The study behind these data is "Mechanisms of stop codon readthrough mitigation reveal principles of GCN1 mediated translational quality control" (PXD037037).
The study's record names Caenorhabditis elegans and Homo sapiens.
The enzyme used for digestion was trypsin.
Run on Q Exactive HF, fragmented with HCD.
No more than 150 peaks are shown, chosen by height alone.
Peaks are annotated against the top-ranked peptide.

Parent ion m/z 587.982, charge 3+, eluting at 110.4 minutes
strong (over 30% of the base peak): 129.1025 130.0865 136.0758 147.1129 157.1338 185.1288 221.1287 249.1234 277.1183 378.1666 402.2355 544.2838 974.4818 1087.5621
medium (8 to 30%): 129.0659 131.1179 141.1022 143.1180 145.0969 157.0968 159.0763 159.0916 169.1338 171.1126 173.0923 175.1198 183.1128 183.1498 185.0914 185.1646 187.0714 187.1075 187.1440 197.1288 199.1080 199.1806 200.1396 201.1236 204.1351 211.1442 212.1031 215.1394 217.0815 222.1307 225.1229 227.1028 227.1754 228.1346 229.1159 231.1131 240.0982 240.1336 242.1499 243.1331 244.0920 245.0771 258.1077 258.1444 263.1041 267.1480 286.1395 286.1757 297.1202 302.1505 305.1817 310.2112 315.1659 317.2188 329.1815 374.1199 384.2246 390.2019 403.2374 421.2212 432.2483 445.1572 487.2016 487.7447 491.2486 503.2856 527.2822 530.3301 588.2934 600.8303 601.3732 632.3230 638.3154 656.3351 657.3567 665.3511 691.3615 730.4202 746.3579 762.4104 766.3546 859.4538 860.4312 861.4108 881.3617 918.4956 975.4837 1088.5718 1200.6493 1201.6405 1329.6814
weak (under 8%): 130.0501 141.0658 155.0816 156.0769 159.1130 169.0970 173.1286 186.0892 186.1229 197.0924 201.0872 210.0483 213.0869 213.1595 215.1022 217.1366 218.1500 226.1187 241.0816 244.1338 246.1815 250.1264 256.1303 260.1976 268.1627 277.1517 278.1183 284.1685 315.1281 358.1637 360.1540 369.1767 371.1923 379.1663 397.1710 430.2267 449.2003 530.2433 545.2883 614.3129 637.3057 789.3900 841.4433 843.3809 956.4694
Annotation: 147.11 y1 +K, 204.14 y2 +G, 305.18 y3 +T, 402.24 y4 +P, 530.33 y5 +K, 601.37 y6 +A, 730.42 y7 +E, 859.45 y8 +E, 430.23 y8++, 974.48 y9 +D, 487.74 y9++, 1087.56 y10 +L, 544.28 y10++, 1200.65 y11 +L, 600.83 y11++, 1329.68 y12 +E, 665.35 y12++, 185.13 b2 +IA, 286.18 b3 +T, 129.10 y1-H2O, 130.09 y1-NH3, 186.12 y2-H2O, 187.11 y2-NH3, 384.22 y4-H2O, 841.44 y8-H2O, 421.22 y8-H2O++, 956.47 y9-H2O, 656.34 y12-H2O++, 268.16 b3-H2O, 657.36 b6-H2O, 157.13 a2, 256.13 int(PTG), 329.18 int(EAK), 358.16 int(LDE), 360.15 int(TFE-H2O), 374.12 int(DEE), 378.17 int(TFE), 390.20 int(FEL), 445.16 int(DEEA), 449.20 int(ATFE), 487.20 int(LDEE), 491.25 int(TFEL), 503.29 int(FELL), 379.17 int(TFE) 13C, 403.24 y4 13C, 975.48 y9 13C, 1088.57 y10 13C
Peptide candidates:
* IATFELLDEEAKPTGK (confidence 99%)
Formula: C79H128N18O27 | Calculated monoisotopic mass: 1760.9196 Da | Bonds covered: 14 of 15 | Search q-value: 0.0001 | Protein match: FAD/NAD(P)-binding domain-containing protein (sqrd-1, O62133) | Species: Caenorhabditis elegans | Neutral mass: 1760.924 Da